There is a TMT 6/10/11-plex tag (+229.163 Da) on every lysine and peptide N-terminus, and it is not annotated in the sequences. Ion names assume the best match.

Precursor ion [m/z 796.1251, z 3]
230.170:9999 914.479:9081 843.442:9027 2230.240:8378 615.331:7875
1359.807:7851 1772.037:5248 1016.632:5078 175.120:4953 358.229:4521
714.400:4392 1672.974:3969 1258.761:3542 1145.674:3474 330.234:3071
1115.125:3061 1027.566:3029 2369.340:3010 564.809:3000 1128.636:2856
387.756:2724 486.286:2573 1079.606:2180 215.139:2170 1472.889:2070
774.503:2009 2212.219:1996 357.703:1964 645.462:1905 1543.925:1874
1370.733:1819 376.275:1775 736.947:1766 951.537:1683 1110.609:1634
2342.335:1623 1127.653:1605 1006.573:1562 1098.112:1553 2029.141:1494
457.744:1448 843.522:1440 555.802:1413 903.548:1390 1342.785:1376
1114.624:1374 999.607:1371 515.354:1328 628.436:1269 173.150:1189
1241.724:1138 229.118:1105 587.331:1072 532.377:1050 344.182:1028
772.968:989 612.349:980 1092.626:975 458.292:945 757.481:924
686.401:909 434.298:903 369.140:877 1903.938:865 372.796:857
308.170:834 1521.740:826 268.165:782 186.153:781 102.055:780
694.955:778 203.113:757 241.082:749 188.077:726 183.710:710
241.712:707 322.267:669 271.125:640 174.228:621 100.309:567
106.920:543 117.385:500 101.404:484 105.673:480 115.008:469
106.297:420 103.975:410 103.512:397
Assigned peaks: {"y(1)": 175.120, "y(2)": 532.377, "y(3)": 645.462, "y(4)": 774.503, "y(4)^2": 387.756, "y(5)": 903.548, "y(6)": 1016.632, "y(7)": 1145.674, "y(8)": 1258.761, "y(9)": 1359.807, "y(10)": 1472.889, "y(10)^2": 736.947, "y(11)": 1543.925, "y(12)": 1672.974, "y(13)": 1772.037, "y(15)": 2029.141, "b(1)": 358.229, "b(2)": 486.286, "b(3)": 615.331, "b(4)": 714.400, "b(5)": 843.442, "b(6)": 914.479, "b(7)": 1027.566, "b(10)": 1370.733, "y(2)-NH3": 515.354, "y(3)-NH3": 628.436, "y(4)-NH3": 757.481, "y(6)-NH3": 999.607, "y(8)-NH3": 1241.724, "y(9)-NH3": 1342.785, "b(8)-H2O": 1110.609, "b(15)-NH3^2": 1098.112, "a(1)": 330.234, "a(2)": 458.292, "a(3)": 587.331, "a(4)": 686.401, "internal-IT": 215.139, "internal-EV": 229.118, "internal-TLE": 344.182, "imm(E)": 102.055, "whole tag": 230.170}
Match: QQEVEAITLELEELKR - very high, 99%
Formula: C99[13C]8H182N24[15N]2O34 | Monoisotopic mass: 2385.3521 Da | Observed mass: 2385.353 Da

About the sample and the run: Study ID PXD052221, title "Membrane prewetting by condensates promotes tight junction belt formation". Organism: Canis lupus familiaris. Sample details: strain: MDCK-II. Enzyme: trypsin. MS/MS acquired on Orbitrap Fusion Lumos.